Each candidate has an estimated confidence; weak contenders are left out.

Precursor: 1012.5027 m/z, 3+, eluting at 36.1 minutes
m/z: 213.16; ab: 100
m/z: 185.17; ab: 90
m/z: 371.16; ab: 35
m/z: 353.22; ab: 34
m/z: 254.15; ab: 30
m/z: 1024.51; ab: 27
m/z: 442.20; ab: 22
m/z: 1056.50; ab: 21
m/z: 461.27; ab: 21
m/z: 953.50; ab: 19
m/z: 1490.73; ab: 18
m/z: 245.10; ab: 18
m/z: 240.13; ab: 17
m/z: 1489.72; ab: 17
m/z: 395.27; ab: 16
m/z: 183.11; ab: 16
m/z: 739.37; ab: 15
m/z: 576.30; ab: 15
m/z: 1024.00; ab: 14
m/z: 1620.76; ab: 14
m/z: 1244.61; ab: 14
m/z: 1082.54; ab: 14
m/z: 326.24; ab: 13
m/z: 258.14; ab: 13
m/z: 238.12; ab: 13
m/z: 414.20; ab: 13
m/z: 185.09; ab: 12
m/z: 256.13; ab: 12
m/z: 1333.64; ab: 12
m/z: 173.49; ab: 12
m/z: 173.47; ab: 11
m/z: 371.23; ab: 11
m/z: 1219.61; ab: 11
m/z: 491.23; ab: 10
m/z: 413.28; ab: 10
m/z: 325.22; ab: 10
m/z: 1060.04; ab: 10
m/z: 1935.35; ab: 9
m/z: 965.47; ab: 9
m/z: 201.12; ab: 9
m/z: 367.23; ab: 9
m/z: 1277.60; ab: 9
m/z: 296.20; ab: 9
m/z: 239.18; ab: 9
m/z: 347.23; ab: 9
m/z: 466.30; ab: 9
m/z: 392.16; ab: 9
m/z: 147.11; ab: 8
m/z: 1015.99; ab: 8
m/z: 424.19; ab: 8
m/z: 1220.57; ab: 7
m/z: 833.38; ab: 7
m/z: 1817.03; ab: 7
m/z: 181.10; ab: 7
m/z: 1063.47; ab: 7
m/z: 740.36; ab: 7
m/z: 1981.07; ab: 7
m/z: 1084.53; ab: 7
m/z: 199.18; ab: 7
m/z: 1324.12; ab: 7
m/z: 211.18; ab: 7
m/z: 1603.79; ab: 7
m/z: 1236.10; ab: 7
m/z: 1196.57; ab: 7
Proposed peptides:
1. VIISAPSADAPM[Oxidation]FVMGVNHEK[hydroxyisobutyryl]YDNSLK, moderate
2. VIISAPSADAPMFVM[Oxidation]GVNHEK[hydroxyisobutyryl]YDNSLK, very weak
Measured neutral mass: 3034.486 Da
Assignments, taking the likeliest candidate: y1 = 147.11; y3 = 347.23; y4 = 461.27; y5 = 576.30; y6 = 739.37; y7 = 953.50; y8 = 1082.54; y9 = 1219.61; y10 = 1333.64; y12 = 1489.72; y13 = 1620.76; b2 = 213.16; b3 = 326.24; b4 = 413.28; b16 = 1603.79; b4-H2O = 395.27; b5-H2O = 466.30; a2 = 185.17; int. IS-H2O = 183.11; int. PS = 185.09; int. IS = 201.12; int. SAP-H2O = 238.12; int. PM[Oxidation] = 245.10; int. SAP = 256.13; int. PSAD = 371.16; int. PM[Oxidation]F = 392.16; int. PSADA = 442.20; int. PM[Oxidation]FV = 491.23; y12+i = 1490.73

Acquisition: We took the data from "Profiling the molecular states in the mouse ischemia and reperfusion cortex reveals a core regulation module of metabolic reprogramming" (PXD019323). Material from Mus musculus was analysed. Cleavage enzyme: trypsin. For these measurements the instrument was Q Exactive Plus and fragmentation was done by HCD.